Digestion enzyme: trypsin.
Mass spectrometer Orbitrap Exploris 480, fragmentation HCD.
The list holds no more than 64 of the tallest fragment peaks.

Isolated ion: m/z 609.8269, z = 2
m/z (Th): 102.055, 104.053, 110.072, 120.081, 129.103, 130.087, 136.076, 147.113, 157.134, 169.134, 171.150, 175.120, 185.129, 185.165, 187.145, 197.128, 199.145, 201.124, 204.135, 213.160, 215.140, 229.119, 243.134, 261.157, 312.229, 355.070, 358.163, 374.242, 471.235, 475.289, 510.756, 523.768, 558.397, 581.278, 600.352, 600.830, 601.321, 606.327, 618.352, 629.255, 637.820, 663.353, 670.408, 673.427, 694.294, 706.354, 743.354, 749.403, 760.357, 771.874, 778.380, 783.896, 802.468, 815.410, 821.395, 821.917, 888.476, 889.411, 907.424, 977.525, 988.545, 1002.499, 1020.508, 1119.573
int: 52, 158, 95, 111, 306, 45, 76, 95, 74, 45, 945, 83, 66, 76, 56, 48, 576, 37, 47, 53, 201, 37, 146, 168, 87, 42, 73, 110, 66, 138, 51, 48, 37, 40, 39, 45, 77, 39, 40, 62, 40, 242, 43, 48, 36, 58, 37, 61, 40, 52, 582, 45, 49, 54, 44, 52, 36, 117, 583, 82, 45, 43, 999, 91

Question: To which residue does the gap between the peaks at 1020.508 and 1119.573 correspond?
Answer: The step is 99.065; valine (V) has residue mass 99.068 and matches it.

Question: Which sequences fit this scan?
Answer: {"VVLEDGMTIGGK": "confident"}

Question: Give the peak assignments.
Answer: 102.055 E immonium | 104.053 M immonium | 129.103 y1-H2O | 130.087 y1-NH3 | 147.113 y1 | 171.150 a2 | 185.165 internal VL-CO | 187.145 internal TI-CO | 197.128 internal TI-H2O | 199.145 b2 | 204.135 y2 | 213.160 internal VL | 215.140 internal TI | 243.134 internal LE | 261.157 y3 | 312.229 b3 | 358.163 internal LED | 374.242 y4 | 475.289 y5 | 510.756 y10²⁺ | 606.327 y6 | 663.353 y7 | 778.380 y8 | 889.411 y9-H2O | 907.424 y9 | 1002.499 y10-H2O | 1020.508 y10 | 1119.573 y11

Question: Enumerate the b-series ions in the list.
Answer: b2 and b3.

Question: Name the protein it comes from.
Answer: Fic family protein (DVU_2042, Q72AF3, Nitratidesulfovibrio vulgaris), residues 73 to 84.

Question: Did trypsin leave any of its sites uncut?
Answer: Zero.

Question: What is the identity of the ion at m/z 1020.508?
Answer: m/z 1020.508 corresponds to y10, i.e. the last 10 residues (LEDGMTIGGK), charge 1+.